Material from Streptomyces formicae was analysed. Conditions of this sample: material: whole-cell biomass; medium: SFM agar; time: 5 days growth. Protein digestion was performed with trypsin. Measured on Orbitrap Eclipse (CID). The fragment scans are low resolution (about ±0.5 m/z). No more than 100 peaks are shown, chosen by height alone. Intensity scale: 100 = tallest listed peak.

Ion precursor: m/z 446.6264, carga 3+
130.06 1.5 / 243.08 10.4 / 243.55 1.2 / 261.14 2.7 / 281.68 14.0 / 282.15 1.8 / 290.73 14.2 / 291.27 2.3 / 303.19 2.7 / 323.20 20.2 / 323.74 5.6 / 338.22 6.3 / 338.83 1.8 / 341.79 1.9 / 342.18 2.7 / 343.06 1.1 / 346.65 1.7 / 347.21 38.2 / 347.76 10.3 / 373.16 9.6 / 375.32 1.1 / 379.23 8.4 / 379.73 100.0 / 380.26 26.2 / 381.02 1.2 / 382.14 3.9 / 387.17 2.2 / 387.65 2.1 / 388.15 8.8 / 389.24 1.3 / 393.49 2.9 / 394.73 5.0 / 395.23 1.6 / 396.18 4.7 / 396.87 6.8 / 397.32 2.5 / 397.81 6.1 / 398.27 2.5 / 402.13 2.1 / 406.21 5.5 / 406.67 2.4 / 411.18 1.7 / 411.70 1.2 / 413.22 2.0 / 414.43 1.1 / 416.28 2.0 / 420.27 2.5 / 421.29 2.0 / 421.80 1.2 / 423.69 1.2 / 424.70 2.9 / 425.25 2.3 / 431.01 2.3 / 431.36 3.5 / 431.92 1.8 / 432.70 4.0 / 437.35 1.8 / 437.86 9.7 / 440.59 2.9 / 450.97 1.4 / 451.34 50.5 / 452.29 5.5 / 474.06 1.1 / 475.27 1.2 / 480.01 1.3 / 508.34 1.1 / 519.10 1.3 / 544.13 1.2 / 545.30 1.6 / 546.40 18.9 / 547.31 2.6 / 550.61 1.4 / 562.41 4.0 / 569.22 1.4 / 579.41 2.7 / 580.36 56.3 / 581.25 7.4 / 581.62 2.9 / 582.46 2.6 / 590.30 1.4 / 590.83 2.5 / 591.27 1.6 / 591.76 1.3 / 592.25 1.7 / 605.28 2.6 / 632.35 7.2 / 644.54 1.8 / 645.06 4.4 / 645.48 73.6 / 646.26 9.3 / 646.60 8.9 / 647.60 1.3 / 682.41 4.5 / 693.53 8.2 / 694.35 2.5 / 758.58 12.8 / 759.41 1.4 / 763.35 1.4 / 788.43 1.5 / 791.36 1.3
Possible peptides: {"(tmtpro)-GIAVLEK(tmtpro)": "98%"}
Molecular formula: C49[13C]14H110N10[15N]4O16
Calculated mass: 1336.8575 Da
Precursor mass error: -0.1 ppm
Bonds covered: 4 of 6
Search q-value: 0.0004
From protein: Orotidine 5'-phosphate decarboxylase (pyrF, A0ABY3WRN6)
Position in protein: 79-85
Order not fixed by the main ion series: G1-A3
Peak identities: 379.73 -> b5 2+, 645.48 -> b4, 580.36 -> y2, 451.34 -> y1, 347.21 -> y3 2+, 323.20 -> b4 2+, 546.40 -> b3, 290.73 -> y2 2+, 758.58 -> b5, 693.53 -> y3, 581.25 -> y2 iso1, 396.87 -> y4 2+, 452.29 -> y1 iso1, 562.41 -> y2-H2O, 547.31 -> b3 iso1, 694.35 -> y3 iso1, 759.41 -> b5 iso1